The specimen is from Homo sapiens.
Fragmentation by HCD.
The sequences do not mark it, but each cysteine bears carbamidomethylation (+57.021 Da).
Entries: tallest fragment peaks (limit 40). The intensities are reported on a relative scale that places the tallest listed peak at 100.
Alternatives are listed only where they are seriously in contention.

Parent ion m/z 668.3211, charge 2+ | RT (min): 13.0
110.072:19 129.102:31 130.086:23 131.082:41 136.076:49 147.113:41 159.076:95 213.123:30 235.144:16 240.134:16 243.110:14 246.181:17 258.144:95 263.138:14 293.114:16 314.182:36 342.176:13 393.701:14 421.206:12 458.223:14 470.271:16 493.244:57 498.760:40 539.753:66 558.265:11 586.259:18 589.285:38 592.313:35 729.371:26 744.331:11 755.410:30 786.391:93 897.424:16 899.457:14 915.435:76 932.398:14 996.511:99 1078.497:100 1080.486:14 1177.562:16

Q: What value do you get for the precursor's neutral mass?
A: Subtract 1.00728 from the m/z and multiply the result by 2: 1334.628 Da.

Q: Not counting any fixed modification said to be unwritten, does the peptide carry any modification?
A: No reportable modification.

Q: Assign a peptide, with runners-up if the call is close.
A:
#1 SAVYEGHVSCVK [99%]

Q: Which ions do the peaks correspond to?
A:
110.072,imm H
129.102,y_1-18
130.086,y_1-17
131.082,a_2
136.076,imm Y
147.113,y_1
159.076,b_2
235.144,int(VY-28)
240.134,b_3-18
246.181,y_2
258.144,b_3
263.138,int(VY)
293.114,int(YE)
393.701,y_7^2+
421.206,b_4
458.223,y_8^2+
493.244,y_4
539.753,y_9^2+
586.259,b_11-18^2+
589.285,y_10^2+
592.313,y_5
729.371,y_6
744.331,b_7
786.391,y_7
897.424,y_8-18
915.435,y_8
1078.497,y_9
1177.562,y_10

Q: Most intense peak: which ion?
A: The annotation at m/z 1078.497 is y_9, which stands for the last 9 residues (YEGHVSCVK), charge 1+.